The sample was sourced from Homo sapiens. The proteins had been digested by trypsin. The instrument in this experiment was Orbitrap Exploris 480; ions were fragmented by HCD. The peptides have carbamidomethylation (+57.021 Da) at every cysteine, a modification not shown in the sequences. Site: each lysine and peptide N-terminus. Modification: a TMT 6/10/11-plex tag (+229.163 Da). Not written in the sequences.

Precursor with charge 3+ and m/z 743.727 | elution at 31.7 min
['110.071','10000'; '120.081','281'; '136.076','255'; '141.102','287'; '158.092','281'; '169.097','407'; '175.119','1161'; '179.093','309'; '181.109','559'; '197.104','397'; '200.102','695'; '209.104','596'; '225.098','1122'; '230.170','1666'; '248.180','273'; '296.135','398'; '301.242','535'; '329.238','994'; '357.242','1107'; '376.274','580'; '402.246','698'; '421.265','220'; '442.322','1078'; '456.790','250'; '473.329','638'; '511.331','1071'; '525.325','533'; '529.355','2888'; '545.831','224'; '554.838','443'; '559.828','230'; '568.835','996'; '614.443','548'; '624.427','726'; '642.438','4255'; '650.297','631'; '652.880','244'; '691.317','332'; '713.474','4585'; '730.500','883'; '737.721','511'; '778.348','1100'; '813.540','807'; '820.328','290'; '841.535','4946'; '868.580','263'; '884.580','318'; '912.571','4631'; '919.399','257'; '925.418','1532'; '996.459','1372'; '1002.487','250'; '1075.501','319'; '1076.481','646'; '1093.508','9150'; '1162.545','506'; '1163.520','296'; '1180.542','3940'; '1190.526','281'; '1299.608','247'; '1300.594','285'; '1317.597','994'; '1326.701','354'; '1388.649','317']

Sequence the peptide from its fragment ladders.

The precursor ion at m/z 743.727 carries charge 3+, so its neutral mass is 2228.159 Da.

Here is the y series, read from the C-terminus and starting from water plus a proton (19.018):
y1 175.119: +156.101 = R
y3 402.246: +227.127 = possibly A + R, or L/I + N, or Q + V (order not shown)
y5 691.317: +289.071 = possibly C(+57.02) + E (order not shown)
y6 778.348: +87.031 = S
y7 925.418: +147.070 = F
y8 996.459: +71.041 = A
y9 1093.508: +97.049 = P
y10 1180.542: +87.034 = S
y11 1317.597: +137.055 = H
y12 1388.649: +71.052 = A
Whole peptide (MH+) minus the last y ion: 840.52 = a gap of unknown composition

In the b series, reading runs from the N-terminus and begins at a proton (1.007):
b1 329.238: +328.231 = V with the terminal +229.16
b2 442.322: +113.084 = L/I
b3 529.355: +87.033 = S
b4 642.438: +113.083 = L/I
b5 713.474: +71.036 = A
b6 841.535: +128.061 = Q
b7 912.571: +71.036 = A

From these steps alone: VLSLAQAHSPAFS[gap 289.071][gap 227.127]R. Leu and Ile weigh the same, so both are written L.

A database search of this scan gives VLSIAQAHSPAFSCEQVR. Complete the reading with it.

- C(cam)E: calculated 289.073, observed 289.071
- QV: calculated 227.127, observed 227.127
Peptide mass: 2228.157 Da (calculated).

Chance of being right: 0.99
Explained peaks: 110.071 (imm. H); 120.081 (imm. F); 141.102 (PA-CO internal); 158.092 (y1-NH3); 169.097 (PA internal); 175.119 (y1); 181.109 (AH-CO internal); 197.104 (HS-CO internal); 200.102 (AQ internal); 209.104 (AH internal); 225.098 (HS internal); 230.170 (intact tag); 296.135 (AHS internal); 301.242 (a1); 329.238 (b1); 402.246 (y3); 442.322 (b2); 529.355 (b3); 559.828 (b9-H2O++); 568.835 (b9++); 614.443 (a4); 624.427 (b4-H2O); 642.438 (b4); 650.297 (y11-H2O++); 652.880 (b11++); 691.317 (y5); 713.474 (b5); 737.721 (parent-H2O+++); 778.348 (y6); 813.540 (a6); 841.535 (b6); 884.580 (a7); 912.571 (b7); 925.418 (y7); 996.459 (y8); 1075.501 (y9-H2O); 1076.481 (y9-NH3); 1093.508 (y9); 1163.520 (y10-NH3); 1180.542 (y10); 1317.597 (y11); 1388.649 (y12)